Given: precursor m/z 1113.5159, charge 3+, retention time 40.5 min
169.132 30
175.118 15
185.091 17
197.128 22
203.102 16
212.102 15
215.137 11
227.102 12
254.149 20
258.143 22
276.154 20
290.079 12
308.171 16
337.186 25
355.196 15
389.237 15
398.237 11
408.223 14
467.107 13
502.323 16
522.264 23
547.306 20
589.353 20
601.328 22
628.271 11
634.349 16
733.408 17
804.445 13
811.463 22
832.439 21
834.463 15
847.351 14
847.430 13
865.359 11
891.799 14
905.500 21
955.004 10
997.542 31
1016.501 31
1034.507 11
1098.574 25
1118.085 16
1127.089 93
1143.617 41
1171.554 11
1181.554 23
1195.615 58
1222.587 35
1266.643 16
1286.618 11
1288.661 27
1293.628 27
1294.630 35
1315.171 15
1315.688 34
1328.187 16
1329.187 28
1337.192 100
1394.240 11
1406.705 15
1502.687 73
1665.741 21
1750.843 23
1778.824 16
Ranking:
* ENDKNTYYC(cam)TAFPVGTALASTW(ox)NESLIEK (confidence 0.40)
Observed mass: 3337.526 Da
Peaks accounted for:
- y2-18, 258.143
- y2, 276.154
- y3, 389.237
- y4, 502.323
- y5, 589.353
- y7, 832.439
- b7-18, 847.351
- b7, 865.359
- y8-18, 1016.501
- y8, 1034.507
- y10, 1222.587
- y11, 1293.628
- y11 M+1, 1294.630
- y12, 1406.705

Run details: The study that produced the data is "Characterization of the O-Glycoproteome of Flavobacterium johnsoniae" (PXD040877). The specimen is from Flavobacterium johnsoniae UW101. Sample details: strain: UW101; material: soluble fraction; extract: SDS-PAGE gel bands, trypsin digest. The sample was digested using trypsin. The spectra were recorded on Orbitrap Fusion Lumos.